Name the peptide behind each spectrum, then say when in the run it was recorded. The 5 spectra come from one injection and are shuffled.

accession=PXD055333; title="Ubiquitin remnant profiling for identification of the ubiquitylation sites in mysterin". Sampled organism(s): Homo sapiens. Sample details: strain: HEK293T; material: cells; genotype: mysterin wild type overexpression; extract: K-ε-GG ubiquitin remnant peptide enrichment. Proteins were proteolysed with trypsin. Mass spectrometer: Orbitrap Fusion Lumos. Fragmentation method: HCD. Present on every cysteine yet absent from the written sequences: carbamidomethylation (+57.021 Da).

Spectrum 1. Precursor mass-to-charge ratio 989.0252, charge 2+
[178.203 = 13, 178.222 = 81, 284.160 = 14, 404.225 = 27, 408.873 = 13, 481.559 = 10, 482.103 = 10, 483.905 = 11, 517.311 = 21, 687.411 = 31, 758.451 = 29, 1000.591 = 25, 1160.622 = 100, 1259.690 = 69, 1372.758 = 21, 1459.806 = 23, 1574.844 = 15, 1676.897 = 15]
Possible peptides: {"STLTDSLVCK(gg)AGIIASAR": "confident"}
Matched peaks: 284.160: b3-H2O | 404.225: y4 | 517.311: y5 | 687.411: y7 | 758.451: y8 | 1000.591: y9 | 1160.622: y10 | 1259.690: y11 | 1372.758: y12 | 1459.806: y13 | 1574.844: y14
Eluted at 79.0 min

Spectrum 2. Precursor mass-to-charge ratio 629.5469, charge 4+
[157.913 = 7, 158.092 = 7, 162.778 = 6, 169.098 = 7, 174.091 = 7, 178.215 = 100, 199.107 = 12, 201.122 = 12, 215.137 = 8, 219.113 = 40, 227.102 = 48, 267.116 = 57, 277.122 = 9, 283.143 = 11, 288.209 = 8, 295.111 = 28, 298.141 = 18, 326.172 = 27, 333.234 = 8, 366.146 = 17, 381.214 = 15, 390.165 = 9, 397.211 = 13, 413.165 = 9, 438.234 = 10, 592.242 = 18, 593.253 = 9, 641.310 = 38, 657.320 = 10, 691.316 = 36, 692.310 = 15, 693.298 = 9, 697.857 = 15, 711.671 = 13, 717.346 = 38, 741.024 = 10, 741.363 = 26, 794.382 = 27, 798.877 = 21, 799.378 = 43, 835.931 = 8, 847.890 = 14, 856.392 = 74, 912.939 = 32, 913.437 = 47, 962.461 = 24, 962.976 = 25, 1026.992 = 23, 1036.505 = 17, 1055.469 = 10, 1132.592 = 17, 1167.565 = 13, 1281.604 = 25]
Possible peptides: {"YMAPEVLDDSINMK(gg)HFESFK": "confident"}
Matched peaks: 169.098: internal AP | 199.107: internal PE-CO | 201.122: internal SI | 227.102: internal PE | 267.116: a2 | 295.111: b2 | 298.141: internal APE | 326.172: internal PEV | 366.146: b3 | 381.214: y3 | 397.211: internal APEV | 592.242: b5 | 641.310: y9²⁺ | 657.320: y5 | 691.316: b6 | 697.857: y10²⁺ | 717.346: y17³⁺ | 741.024: y18³⁺ | 741.363: y11²⁺ | 794.382: y6 | 798.877: y12²⁺ | 847.890: y13-NH3²⁺ | 856.392: y13²⁺ | 912.939: y14²⁺ | 913.437: y14²⁺ iso1 | 962.461: y15²⁺ | 1026.992: y16²⁺ | 1036.505: y7 | 1167.565: y8 | 1281.604: y9
Eluted at 78.7 min

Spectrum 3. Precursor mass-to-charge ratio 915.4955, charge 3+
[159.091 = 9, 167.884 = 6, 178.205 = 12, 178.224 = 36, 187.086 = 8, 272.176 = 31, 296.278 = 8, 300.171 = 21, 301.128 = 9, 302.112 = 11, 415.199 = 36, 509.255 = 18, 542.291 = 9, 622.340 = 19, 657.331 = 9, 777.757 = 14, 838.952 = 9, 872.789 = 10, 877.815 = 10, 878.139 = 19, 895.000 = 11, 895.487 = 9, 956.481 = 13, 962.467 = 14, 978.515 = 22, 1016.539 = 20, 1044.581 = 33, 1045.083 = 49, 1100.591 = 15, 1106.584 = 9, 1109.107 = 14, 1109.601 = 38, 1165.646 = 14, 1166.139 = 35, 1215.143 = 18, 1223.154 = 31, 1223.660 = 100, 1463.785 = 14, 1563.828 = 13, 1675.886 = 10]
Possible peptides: {"IWDLEGK(gg)IIVDELKQEVISTSSK": "confident"}
Matched peaks: 159.091: Imm-W | 272.176: a2 | 300.171: b2 | 302.112: internal WD | 415.199: b3 | 509.255: y5 | 542.291: internal LEGK(gg) | 622.340: y6 | 657.331: b5 | 895.000: y16²⁺ | 956.481: b7 | 978.515: y9 | 1044.581: y18²⁺ | 1045.083: y18²⁺ iso1 | 1100.591: y19-NH3²⁺ | 1109.107: y19²⁺ | 1109.601: b18-H2O²⁺ | 1165.646: y20²⁺ | 1166.139: y20²⁺ iso1 | 1223.154: y21²⁺ | 1675.886: y15
Eluted at 96.0 min

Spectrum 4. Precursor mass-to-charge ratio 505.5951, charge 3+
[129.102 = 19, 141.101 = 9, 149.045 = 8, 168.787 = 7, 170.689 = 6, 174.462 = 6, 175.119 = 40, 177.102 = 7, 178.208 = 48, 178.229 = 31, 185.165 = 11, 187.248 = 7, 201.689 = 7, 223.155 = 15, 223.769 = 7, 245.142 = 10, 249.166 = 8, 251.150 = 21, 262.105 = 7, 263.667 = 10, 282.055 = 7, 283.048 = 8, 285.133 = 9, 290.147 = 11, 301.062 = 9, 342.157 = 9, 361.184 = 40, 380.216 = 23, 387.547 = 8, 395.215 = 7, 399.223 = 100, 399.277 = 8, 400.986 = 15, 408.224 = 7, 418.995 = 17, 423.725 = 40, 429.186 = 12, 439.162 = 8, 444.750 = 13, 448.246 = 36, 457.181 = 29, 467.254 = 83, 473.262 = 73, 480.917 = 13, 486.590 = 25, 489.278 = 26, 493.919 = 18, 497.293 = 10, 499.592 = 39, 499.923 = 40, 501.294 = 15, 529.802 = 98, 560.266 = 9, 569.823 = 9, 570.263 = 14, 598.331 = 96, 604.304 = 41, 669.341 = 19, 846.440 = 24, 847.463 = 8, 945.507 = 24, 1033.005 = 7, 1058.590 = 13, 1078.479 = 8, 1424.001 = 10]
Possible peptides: {"DGFHLVK(gg)DKADR": "confident"}
Matched peaks: 175.119: y1 | 223.155: internal HL-CO | 245.142: y4²⁺ | 251.150: internal HL | 285.133: internal FH | 290.147: y2 | 342.157: internal GFH | 361.184: y3 | 399.223: y9³⁺ | 423.725: y6²⁺ | 429.186: a4 | 448.246: y10³⁺ | 457.181: b4 | 467.254: y11³⁺ | 473.262: y7²⁺ | 489.278: y4 | 499.592: prec-H2O³⁺ | 499.923: prec-NH3³⁺ | 529.802: y8²⁺ | 570.263: b5 | 598.331: y9²⁺ | 604.304: y5 | 669.341: b6 | 846.440: y6 | 945.507: y7 | 1058.590: y8
Eluted at 42.5 min

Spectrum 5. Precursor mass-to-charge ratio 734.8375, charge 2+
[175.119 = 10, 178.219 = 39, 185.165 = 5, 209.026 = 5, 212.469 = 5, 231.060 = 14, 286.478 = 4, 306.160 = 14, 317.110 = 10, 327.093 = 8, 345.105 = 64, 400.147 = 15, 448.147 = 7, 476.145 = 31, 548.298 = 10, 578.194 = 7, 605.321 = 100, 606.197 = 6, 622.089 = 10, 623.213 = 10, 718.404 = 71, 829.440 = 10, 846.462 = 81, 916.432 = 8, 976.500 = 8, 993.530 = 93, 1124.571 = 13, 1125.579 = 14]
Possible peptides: {"DDNMFQIGK(gg)MR": "confident"}
Matched peaks: 175.119: y1 | 231.060: b2 | 306.160: y2 | 317.110: a3 | 327.093: b3-H2O | 345.105: b3 | 448.147: a4 | 476.145: b4 | 548.298: y3 | 605.321: y4 | 623.213: b5 | 718.404: y5 | 829.440: y6-NH3 | 846.462: y6 | 976.500: y7-NH3 | 993.530: y7 | 1124.571: y8 | 1125.579: y8 iso1
Eluted at 63.8 min